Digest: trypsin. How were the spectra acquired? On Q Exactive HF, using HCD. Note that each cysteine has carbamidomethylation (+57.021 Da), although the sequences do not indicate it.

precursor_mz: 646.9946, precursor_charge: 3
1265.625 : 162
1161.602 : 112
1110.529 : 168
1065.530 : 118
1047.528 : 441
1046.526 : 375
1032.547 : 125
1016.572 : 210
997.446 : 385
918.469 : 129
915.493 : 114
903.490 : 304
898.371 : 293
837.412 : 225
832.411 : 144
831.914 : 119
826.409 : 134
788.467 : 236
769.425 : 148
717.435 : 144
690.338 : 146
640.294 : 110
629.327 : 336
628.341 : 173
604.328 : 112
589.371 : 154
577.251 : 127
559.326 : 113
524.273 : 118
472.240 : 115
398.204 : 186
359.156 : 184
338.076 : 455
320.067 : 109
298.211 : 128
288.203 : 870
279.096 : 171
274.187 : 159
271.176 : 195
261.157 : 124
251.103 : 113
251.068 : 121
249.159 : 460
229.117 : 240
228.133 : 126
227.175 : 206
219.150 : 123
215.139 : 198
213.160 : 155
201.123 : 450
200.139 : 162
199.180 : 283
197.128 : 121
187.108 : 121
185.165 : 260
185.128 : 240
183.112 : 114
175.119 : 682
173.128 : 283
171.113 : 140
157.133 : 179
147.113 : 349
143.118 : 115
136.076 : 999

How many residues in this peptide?
Residue count: 17.

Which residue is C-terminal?
Lysine, symbol K.

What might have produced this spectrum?
YIPGKDPTMVFLNSDNK, confident, 99%

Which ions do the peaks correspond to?
136.076 imm(Y); 249.159 a2; 147.113 y1; 837.412 y7; 398.204 internal PGKD; 359.156 y3-NH3; 1265.625 y11; 690.338 y6; 832.411 y15^2+ iso1; 918.469 y8-H2O; 261.157 y2; 831.914 y15^2+; 559.326 b5

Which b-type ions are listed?
b5.

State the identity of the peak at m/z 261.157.
The ion observed at m/z 261.157 is y2. It represents the last 2 residues (NK), charge 1+.

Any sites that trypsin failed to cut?
Count: 1. Location: after K5.